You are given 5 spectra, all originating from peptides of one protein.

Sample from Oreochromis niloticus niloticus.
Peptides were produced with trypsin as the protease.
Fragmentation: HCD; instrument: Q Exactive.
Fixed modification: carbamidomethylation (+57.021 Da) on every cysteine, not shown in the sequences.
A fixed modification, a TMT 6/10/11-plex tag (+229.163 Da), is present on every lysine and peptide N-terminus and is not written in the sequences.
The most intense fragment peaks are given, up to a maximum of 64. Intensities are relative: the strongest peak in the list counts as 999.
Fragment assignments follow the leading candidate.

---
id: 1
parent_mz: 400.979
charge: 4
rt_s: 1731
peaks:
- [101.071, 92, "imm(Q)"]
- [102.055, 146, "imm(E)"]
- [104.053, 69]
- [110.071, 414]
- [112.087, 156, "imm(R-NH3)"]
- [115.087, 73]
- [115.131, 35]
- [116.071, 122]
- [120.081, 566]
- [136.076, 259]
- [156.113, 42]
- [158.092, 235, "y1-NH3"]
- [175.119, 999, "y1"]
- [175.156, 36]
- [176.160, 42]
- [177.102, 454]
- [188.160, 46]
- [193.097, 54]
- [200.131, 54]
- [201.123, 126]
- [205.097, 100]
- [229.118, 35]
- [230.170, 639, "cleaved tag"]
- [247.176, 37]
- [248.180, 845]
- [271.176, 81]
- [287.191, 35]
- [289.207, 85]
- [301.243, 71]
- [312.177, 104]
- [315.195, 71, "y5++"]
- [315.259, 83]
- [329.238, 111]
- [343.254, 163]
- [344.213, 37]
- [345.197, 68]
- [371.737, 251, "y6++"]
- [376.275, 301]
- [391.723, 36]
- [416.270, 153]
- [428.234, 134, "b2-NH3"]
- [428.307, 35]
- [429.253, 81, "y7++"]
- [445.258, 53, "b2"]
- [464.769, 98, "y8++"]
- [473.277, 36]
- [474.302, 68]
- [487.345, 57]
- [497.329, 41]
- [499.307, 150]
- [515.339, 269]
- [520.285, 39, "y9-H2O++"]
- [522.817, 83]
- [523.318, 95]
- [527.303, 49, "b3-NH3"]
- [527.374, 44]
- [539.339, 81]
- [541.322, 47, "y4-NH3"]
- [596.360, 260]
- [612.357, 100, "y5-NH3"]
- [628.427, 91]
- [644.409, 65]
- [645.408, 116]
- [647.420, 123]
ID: QSVEADIANLRR (very strong)

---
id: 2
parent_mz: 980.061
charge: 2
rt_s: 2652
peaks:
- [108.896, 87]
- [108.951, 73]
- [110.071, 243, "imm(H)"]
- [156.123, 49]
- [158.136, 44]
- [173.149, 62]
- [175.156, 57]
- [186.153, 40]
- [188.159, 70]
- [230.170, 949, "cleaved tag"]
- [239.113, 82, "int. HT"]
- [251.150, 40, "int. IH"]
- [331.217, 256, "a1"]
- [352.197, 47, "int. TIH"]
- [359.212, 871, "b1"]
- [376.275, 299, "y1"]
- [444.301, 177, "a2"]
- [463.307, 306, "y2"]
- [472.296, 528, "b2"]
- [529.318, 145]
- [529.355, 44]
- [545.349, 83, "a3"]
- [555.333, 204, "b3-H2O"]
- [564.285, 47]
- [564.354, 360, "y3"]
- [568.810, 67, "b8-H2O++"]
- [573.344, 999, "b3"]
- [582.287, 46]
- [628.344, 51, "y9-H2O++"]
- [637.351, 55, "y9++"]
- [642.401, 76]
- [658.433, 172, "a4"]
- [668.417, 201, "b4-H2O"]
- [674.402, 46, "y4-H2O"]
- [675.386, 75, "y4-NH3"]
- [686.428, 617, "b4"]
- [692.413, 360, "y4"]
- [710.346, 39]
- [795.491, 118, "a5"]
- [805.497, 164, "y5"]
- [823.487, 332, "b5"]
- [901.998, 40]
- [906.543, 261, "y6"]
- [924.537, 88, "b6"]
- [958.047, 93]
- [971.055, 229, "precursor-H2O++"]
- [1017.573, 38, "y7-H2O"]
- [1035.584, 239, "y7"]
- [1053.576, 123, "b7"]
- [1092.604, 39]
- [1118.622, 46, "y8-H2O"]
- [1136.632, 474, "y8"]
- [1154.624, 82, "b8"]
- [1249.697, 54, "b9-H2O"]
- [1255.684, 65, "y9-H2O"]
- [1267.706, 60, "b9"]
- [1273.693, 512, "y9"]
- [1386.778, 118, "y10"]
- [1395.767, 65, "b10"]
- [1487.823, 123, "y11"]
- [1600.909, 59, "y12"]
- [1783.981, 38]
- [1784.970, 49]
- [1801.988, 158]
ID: EITIHTETIQTSK (very strong)

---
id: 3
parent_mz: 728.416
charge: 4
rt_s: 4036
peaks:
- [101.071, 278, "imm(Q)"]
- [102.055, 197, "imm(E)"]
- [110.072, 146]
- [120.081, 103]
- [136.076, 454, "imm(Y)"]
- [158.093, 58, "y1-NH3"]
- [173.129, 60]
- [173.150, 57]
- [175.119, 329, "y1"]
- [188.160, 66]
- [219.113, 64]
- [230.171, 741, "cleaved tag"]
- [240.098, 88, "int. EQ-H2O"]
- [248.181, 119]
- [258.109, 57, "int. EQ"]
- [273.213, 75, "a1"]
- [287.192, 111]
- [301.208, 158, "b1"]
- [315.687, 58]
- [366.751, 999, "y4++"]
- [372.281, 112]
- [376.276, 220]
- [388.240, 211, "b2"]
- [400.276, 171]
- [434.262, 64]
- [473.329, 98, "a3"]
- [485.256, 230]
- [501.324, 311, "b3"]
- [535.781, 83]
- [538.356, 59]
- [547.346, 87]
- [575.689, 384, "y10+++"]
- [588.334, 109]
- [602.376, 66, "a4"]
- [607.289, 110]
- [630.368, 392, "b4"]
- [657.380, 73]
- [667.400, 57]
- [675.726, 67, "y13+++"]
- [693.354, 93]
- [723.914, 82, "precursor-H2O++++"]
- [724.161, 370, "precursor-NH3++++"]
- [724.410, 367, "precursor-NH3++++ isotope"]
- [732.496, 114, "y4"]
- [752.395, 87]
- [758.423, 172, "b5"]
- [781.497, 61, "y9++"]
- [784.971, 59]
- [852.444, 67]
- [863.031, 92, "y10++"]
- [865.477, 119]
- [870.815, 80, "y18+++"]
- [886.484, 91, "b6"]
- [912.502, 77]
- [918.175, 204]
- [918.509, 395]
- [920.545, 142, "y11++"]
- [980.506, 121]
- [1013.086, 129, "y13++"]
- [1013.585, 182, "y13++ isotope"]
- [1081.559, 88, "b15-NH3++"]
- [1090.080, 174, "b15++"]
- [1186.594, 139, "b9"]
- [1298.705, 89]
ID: ASIEQQGQDYKMLLDIKSR (very strong)

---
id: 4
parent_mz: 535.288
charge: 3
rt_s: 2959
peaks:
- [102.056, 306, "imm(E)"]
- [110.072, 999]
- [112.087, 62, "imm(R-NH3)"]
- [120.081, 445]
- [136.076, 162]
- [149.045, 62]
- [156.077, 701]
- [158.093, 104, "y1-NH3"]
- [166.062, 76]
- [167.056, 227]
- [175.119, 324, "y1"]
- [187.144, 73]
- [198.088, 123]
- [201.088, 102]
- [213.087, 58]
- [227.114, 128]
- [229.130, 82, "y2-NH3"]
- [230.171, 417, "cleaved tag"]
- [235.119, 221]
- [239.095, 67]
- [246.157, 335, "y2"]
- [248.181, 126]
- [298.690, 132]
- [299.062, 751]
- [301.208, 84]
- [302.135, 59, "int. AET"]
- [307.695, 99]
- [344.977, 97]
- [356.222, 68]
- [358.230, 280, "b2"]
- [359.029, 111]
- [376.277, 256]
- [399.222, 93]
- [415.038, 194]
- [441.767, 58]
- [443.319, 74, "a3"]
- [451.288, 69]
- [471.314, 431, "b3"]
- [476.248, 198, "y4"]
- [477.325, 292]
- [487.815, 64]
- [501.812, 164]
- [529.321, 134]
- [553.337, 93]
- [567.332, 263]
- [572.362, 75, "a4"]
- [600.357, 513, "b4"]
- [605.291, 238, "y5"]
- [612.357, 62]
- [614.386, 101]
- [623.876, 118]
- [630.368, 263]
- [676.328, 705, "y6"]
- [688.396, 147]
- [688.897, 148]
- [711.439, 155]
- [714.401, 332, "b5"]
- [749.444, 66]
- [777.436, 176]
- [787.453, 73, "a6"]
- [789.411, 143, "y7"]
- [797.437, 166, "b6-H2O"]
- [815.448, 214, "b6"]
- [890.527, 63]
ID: GALENTLAETEAR (very strong)
Looks chimeric with: AVETFLPHTK/3 at m/z 534.32, with y1 376.277, y2 477.325, b3 529.321, y3 614.386, b4 630.368, y4 711.439, b5 777.436, b6 890.527

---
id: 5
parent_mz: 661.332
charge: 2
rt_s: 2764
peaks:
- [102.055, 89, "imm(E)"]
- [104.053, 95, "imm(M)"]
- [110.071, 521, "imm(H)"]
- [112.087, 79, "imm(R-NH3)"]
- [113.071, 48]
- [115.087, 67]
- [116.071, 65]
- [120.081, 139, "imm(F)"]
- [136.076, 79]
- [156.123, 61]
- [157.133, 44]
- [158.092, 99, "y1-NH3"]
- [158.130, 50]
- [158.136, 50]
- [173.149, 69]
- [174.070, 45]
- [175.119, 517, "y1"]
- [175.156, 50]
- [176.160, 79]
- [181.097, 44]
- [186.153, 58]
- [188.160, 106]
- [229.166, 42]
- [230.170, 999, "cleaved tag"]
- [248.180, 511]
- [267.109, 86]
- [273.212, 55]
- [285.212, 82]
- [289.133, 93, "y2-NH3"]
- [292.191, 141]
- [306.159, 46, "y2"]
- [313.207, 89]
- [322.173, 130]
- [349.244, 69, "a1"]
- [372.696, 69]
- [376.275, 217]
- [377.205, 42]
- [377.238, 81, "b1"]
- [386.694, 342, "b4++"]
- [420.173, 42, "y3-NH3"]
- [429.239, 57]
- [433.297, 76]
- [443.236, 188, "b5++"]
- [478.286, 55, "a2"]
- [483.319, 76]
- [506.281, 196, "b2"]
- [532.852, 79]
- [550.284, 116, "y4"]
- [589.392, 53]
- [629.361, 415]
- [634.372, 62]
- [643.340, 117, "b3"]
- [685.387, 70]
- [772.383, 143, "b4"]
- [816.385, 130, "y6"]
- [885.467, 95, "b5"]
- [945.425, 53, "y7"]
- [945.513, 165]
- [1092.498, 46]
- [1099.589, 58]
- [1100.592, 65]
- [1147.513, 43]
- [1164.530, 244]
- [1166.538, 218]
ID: FEHELMMR (very strong)

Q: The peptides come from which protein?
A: Si:ch211-156l18.7 (KRT19, A0A669C559).

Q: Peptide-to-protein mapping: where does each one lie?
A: FEHELMMR (170-177), QSVEADIANLRR (178-189), EITIHTETIQTSK (282-294), GALENTLAETEAR (319-331), ASIEQQGQDYKMLLDIKSR (355-373).

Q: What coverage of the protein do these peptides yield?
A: The covered part amounts to 65 of 435 residues (15%).